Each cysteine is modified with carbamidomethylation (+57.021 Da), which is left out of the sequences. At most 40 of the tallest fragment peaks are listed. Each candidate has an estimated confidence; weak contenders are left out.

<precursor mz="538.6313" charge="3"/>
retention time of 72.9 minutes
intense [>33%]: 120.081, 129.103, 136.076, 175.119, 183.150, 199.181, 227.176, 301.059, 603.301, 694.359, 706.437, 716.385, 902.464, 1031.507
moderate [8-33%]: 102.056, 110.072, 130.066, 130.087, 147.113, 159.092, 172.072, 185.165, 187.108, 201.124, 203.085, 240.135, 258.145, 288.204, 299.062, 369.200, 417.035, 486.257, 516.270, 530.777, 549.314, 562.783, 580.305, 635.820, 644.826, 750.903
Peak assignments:
mz,ion
175.119,y1
369.200,y3
516.270,y4
603.301,y5
716.385,y6
902.464,y7
1031.507,y8
580.305,y9++
644.826,y10++
694.359,y11++
750.903,y12++
227.176,b2
635.820,y10-H2O++
199.181,a2
201.124,int(LS)
240.135,int(EK-H2O)
258.145,int(EK)
486.257,int(VEKE)
102.056,imm. E
110.072,imm. H
120.081,imm. F
159.092,imm. W
Call: LLVEKEWLSFGHR
Probability correct: 99%
PTMs: none
Molecular formula: C76H116N20O19
Cleavages seen: 11 of 12
Source protein: Myotubularin-related protein 5 (SBF1, O95248)
Precursor neutral mass: 1612.872 Da
Order not shown by the fragments: G11-H12

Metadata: The sample is from Homo sapiens. Sample conditions: material: bladder tissue; method: LC-MS/MS, Q Exactive HF. The enzyme used for digestion was trypsin. MS2 fragmentation method: HCD.